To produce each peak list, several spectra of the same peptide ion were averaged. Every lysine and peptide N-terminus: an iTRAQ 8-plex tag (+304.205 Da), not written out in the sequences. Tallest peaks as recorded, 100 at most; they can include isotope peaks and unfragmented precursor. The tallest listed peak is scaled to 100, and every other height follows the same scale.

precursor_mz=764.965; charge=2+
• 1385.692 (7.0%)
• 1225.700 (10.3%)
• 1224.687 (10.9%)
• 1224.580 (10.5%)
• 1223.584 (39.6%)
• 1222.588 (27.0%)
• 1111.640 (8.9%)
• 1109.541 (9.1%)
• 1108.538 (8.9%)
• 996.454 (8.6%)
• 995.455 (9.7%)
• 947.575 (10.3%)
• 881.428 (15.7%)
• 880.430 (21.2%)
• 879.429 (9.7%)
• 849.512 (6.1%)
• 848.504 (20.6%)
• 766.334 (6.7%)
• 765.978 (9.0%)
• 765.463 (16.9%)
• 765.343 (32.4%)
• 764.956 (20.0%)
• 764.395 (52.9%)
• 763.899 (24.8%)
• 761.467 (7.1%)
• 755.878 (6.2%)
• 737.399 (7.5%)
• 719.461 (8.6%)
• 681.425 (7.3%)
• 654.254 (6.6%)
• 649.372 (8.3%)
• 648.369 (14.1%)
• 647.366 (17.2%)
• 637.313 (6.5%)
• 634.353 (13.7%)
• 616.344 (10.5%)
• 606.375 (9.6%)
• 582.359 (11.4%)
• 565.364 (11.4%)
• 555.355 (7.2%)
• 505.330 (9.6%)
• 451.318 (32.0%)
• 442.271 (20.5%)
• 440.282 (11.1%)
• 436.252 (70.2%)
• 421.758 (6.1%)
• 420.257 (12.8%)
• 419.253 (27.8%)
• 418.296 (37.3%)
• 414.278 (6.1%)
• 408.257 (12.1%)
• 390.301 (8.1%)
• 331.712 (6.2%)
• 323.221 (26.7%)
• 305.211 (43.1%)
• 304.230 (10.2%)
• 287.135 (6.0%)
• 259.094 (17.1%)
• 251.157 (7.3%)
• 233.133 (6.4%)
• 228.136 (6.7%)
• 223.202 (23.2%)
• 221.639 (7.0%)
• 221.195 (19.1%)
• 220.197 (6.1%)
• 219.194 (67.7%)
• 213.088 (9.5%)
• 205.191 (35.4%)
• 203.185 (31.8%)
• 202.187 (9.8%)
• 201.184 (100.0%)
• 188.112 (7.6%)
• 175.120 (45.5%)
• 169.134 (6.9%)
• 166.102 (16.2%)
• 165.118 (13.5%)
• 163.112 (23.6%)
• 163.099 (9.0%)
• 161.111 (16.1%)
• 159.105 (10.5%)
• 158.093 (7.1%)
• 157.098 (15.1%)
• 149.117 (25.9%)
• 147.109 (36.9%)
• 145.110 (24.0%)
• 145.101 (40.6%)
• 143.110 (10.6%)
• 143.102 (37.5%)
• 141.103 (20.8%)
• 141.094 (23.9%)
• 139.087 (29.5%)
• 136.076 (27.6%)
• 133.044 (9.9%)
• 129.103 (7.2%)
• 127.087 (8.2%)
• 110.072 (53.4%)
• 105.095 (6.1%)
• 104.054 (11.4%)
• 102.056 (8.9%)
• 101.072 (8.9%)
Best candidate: LSTLEVMK (90%)
Modifications: only the fixed ones | Matched intensity: 15% | Source protein: Pyridoxine/pyridoxamine 5'-phosphate oxidase (pdxH, P0AFI7) | Protein positions: 121-128 | Residues whose order the peaks leave open: none
Assignments:
m/z 102.056: E immonium
m/z 104.054: M immonium
m/z 305.211: tag ion
m/z 390.301: a1
m/z 418.296: b1
m/z 451.318: y1
m/z 505.330: b2
m/z 582.359: y2
m/z 606.375: b3
m/z 681.425: y3
m/z 719.461: b4
m/z 764.956: prec 2+
m/z 765.463: prec 2+ iso1
m/z 848.504: b5
m/z 849.512: b5 iso1
m/z 947.575: b6
m/z 1111.640: y7

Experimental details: Species sampled: Escherichia coli. These are HCD spectra.